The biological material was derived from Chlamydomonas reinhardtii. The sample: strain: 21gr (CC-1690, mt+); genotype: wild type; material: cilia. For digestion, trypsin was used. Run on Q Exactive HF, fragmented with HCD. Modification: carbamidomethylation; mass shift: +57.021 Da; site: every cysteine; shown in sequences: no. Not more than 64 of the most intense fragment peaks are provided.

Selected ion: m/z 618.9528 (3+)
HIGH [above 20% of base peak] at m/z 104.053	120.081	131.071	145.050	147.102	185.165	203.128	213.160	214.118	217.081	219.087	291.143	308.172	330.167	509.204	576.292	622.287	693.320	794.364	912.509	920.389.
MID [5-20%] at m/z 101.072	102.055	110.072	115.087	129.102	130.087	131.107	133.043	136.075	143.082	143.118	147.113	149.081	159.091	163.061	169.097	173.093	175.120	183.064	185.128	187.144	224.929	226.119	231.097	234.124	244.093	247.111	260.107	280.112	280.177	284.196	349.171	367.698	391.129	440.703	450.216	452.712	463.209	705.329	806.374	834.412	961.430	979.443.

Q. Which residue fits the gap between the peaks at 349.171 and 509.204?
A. Gap of 160.033 observed, consistent with residue mass 160.031 for cysteine (C) with carbamidomethylation.

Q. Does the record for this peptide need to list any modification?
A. No, there is none to report.

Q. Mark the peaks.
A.
ion	m/z
y1	147.113
y3	349.171
y4	509.204
y5	622.287
y6	693.320
y7	794.364
y10	979.443
b2	213.160
b3	284.196
y1-H2O	129.102
y1-NH3	130.087
y9-H2O^2	452.712
y10-H2O	961.430
a2	185.165
int(CET)	391.129
Imm-E	102.055
Imm-M	104.053
Imm-C(cam)	133.043

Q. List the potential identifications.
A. VLAACETMGGATAICSDK
Match confidence: 99%
Competing matches: none in contention

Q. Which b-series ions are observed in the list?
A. b2 and b3.

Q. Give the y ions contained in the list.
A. y1, y3, y4, y5, y6, y7 and y10.